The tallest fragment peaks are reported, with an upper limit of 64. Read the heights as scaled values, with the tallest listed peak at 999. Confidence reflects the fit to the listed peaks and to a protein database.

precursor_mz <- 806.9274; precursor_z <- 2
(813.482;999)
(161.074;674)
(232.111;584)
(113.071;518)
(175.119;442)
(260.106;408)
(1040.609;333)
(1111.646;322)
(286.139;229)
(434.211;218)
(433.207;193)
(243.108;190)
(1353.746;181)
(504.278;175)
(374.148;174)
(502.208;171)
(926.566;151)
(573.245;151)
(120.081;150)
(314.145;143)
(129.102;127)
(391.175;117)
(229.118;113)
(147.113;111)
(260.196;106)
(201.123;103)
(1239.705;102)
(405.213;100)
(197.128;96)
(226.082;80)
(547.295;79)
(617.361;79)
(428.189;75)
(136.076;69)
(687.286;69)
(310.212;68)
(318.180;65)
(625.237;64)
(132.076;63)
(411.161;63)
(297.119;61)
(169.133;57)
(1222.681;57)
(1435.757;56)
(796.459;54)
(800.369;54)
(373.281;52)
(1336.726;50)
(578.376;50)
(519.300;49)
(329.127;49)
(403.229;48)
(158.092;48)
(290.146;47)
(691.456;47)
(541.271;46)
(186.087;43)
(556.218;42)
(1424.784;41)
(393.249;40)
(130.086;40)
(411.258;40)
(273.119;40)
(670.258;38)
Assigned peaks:
175.119	y1
290.146	y2
403.229	y3
504.278	y4
617.361	y5
813.482	y7
926.566	y8
1040.609	y9
1111.646	y10
1239.705	y11
1353.746	y12
1424.784	y13
260.106	b2
374.148	b3
502.208	b4
573.245	b5
687.286	b6
800.369	b7
158.092	y1-NH3
273.119	y2-NH3
796.459	y7-NH3
1222.681	y11-NH3
1336.726	y12-NH3
556.218	b5-NH3
670.258	b6-NH3
161.074	a1
232.111	a2
169.133	internal PV-CO
186.087	internal AN
197.128	internal PV
201.123	internal LD-CO
229.118	internal LD
243.108	internal NQ
310.212	internal IPV
314.145	internal ANQ
411.258	internal PVIT
428.189	internal NQAN
Proposed sequence: [Carbamidomethyl]-MANQANIPVITLDR
Chance of being right: 0.75
Other possibilities: M[Carbamidomethyl]ANQANIPVITLDR (prob. 0.15)
Positional isomers that this scan does not fully resolve.

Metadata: Species: Escherichia coli. The sample was digested using trypsin. The instrument was Q Exactive, and the fragmentation method was HCD.